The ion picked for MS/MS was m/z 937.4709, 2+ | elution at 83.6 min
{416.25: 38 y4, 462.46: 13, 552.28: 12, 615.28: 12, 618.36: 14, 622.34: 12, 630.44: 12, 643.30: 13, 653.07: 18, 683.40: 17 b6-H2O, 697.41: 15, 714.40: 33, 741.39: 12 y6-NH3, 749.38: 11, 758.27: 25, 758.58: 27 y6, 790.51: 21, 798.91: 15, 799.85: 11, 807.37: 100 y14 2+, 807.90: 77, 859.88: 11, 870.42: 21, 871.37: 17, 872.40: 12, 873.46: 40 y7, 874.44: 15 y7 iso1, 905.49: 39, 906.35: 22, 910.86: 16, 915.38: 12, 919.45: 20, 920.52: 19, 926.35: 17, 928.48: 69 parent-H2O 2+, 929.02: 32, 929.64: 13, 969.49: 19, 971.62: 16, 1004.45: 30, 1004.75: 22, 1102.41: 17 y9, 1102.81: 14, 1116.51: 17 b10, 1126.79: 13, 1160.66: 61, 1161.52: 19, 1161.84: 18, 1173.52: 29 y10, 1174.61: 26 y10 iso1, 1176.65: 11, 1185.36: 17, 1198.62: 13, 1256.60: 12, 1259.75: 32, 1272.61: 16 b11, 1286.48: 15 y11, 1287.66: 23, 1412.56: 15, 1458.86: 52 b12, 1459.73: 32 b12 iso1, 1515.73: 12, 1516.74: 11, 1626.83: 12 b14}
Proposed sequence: LFPTEIANDDRWPATK
Match confidence: very strong
Molecular formula: C85H128N22O26; Bond coverage: 9 of 15; Precursor neutral mass: 1872.927 Da

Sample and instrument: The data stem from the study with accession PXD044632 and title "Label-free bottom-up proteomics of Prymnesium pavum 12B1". Sample species: Prymnesium parvum. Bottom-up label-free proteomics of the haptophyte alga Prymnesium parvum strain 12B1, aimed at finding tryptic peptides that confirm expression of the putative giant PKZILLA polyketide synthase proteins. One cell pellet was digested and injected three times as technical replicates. Proteins were cut into peptides with trypsin. The instrument in this experiment was Orbitrap Fusion; ions were fragmented by CID. Expect fragment mass errors of up to 0.5 m/z.